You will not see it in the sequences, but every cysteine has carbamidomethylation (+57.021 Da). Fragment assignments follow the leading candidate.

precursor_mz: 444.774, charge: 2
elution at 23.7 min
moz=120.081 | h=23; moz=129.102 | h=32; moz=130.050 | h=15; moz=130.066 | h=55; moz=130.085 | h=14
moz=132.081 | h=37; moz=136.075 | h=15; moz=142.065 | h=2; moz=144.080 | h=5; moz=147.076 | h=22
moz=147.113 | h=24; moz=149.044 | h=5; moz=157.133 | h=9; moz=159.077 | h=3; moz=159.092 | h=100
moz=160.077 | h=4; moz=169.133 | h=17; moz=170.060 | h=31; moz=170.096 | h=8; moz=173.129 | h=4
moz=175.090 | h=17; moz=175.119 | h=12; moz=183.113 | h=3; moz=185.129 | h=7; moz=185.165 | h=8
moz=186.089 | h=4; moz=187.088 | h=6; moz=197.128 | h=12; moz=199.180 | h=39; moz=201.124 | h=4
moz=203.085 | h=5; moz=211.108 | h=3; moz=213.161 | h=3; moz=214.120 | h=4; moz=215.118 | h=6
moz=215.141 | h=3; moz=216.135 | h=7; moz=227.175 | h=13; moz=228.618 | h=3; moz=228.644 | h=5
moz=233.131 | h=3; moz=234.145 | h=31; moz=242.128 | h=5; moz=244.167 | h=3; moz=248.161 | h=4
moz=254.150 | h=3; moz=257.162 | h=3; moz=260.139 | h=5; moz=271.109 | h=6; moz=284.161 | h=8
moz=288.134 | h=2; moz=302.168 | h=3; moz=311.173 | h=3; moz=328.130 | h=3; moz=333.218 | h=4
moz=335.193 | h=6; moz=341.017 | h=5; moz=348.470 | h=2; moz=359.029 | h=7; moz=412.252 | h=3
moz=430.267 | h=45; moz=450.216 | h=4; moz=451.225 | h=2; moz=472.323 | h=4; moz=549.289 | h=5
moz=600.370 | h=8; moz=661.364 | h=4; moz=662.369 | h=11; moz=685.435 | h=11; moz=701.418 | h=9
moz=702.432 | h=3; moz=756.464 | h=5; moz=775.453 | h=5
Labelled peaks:
147.11 → y1
248.16 → y2
335.19 → y3
450.22 → y4
549.29 → y5
662.37 → y6
775.45 → y7
227.18 → b2
129.10 → y1-H2O
130.09 → y1-NH3
199.18 → a2
Putative peptide: ILLVDSTK
Probability: 0.99
Modified residues: none
Calculated monoisotopic mass: 887.5328 Da
Matched intensity: 19%
Bonds covered: 7 of 7
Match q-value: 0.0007

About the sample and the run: Peptides were generated by digestion with trypsin. Fragmentation by HCD; spectra measured on Q Exactive HF.